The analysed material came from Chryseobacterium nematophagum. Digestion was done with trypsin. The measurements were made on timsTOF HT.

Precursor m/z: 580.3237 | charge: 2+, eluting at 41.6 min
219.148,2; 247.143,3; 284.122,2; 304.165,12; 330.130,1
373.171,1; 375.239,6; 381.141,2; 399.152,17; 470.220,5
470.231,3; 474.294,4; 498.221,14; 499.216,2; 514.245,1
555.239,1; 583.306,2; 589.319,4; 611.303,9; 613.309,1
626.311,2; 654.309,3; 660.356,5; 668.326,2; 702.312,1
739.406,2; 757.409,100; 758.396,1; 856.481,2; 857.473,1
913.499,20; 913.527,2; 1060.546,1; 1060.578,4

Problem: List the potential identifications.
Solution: VFGVPADDVIK
Confidence: 99%
Alternatives: none

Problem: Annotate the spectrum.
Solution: 219.148 -> a2; 247.143 -> b2; 284.122 -> int PAD; 304.165 -> b3; 330.130 -> int DDV; 399.152 -> int PADD; 474.294 -> y4; 498.221 -> int PADDV; 589.319 -> y5; 611.303 -> int PADDVI; 660.356 -> y6; 739.406 -> y7-H2O; 757.409 -> y7; 856.481 -> y8; 913.499 -> y9; 1060.578 -> y10

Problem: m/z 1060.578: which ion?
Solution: At m/z 1060.578 the ion is y10, which denotes the last 10 residues (FGVPADDVIK), charge 1+.

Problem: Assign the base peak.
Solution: m/z 757.409 is assigned as y7, that is, the last 7 residues (PADDVIK), charge 1+.